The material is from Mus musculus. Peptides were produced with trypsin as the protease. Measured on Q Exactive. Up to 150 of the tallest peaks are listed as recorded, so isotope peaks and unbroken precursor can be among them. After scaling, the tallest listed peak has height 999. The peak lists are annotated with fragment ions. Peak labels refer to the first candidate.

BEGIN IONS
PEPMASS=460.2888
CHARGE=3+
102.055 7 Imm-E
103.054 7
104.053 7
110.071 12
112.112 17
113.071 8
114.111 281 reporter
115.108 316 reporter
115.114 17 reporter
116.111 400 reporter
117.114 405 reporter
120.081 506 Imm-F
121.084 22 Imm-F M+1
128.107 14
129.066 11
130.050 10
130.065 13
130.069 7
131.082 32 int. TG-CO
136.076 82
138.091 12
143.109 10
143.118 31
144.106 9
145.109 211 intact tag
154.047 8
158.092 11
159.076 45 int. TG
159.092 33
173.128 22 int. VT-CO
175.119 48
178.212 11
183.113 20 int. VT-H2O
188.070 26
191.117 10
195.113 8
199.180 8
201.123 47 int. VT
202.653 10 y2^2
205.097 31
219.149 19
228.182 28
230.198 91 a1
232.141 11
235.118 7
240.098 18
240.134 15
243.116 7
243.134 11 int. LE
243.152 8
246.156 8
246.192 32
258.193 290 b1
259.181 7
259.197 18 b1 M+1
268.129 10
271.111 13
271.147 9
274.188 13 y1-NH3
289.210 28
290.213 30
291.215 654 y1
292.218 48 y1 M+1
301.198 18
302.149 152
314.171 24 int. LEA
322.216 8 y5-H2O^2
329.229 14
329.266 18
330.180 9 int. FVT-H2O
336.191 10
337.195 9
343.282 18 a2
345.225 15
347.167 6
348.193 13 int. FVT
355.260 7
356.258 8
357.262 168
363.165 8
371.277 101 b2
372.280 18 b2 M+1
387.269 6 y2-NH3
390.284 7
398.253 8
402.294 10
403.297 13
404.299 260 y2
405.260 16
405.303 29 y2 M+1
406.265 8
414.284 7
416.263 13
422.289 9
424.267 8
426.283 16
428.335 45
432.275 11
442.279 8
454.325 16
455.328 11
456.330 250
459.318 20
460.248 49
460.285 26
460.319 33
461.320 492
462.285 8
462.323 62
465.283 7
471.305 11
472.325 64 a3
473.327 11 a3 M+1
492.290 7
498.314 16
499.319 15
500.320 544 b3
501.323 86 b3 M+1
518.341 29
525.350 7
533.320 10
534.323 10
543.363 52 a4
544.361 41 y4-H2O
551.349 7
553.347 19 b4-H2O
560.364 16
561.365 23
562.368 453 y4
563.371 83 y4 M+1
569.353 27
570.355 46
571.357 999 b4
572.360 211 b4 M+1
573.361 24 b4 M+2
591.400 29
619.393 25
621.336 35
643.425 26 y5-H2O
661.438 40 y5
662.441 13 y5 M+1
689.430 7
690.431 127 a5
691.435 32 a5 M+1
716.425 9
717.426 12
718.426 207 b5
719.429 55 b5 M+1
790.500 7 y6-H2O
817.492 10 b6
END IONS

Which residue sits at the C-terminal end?
K, lysine.

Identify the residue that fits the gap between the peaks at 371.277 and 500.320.
The observed gap, 129.043, agrees with the residue mass of glutamate (E), 129.043.

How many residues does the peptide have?
Number of residues: 10.

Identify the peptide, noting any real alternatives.
[iTRAQ4plex]-ILEAFVTGLK[iTRAQ4plex], near certain

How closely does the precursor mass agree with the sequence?
Compared with the calculated m/z (460.2898), the error amounts to -2.1 ppm.

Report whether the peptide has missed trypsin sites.
Count: 0.

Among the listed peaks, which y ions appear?
y1, y2, y4 and y5.